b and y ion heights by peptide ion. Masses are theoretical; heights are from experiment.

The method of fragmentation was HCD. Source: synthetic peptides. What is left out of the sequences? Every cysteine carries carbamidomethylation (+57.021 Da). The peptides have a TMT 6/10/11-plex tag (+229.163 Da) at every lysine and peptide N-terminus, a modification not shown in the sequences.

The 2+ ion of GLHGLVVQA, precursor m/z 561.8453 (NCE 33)
{218.114, 12} [y2]  {297.682, 31} [b4++]
{317.182, 6} [y3]  {354.224, 84} [b5++]
{400.276, 3} [b2]  {403.758, 100} [b6++]
{453.292, 20} [b7++]  {517.321, 9} [b8++]
{537.335, 5} [b3]  {594.356, 6} [b4]
{707.440, 12} [b5]  {806.509, 14} [b6]
{905.577, 9} [b7]

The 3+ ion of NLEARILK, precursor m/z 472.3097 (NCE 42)
{344.213, 83} [b1]  {376.276, 96} [y1]
{379.776, 3} [y4++]  {407.243, 41} [b5++]
{415.295, 100} [y5++]  {457.297, 67} [b2]
{463.785, 4} [b6++]  {479.816, 4} [y6++]
{489.360, 93} [y2]  {520.327, 7} [b7++]
{536.358, 11} [y7++]  {586.340, 93} [b3]
{602.444, 47} [y3]  {657.377, 22} [b4]

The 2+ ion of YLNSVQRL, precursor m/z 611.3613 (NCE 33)
{132.102, 6} [y1]  {288.203, 9} [y2]
{393.234, 60} [b1]  {416.262, 5} [y3]
{506.318, 32} [b2]  {515.330, 9} [y4]
{545.814, 100} [b7++]  {620.361, 35} [b3]
{707.393, 76} [b4]  {716.405, 36} [y6]
{806.461, 79} [b5]  {829.489, 50} [y7]
{934.520, 25} [b6]

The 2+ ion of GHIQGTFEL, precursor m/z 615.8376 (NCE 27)
{132.102, 2} [y1]  {261.145, 5} [y2]
{333.200, 14} [b4++]  {361.711, 13} [b5++]
{408.213, 8} [y3]  {412.235, 42} [b6++]
{424.251, 14} [b2]  {485.769, 26} [b7++]
{537.335, 23} [b3]  {550.290, 100} [b8++]
{566.282, 3} [y5]  {665.393, 23} [b4]
{694.341, 4} [y6]  {722.415, 6} [b5]
{823.462, 15} [b6]  {970.531, 6} [b7]
{1099.573, 1} [b8]

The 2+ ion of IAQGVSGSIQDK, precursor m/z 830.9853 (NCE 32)
{343.254, 61} [b1]  {376.276, 100} [y1]
{414.291, 39} [b2]  {491.303, 22} [y2]
{542.350, 35} [b3]  {599.371, 26} [b4]
{619.361, 26} [y3]  {698.440, 30} [b5]
{732.445, 9} [y4]  {785.472, 17} [b6]
{819.477, 9} [y5]  {842.493, 4} [b7]
{876.499, 17} [y6]  {929.525, 13} [b8]
{963.531, 39} [y7]  {1042.609, 9} [b9]
{1062.599, 9} [y8]  {1119.621, 30} [y9]
{1170.668, 9} [b10]  {1247.679, 13} [y10]
{1285.695, 35} [b11]  {1318.716, 35} [y11]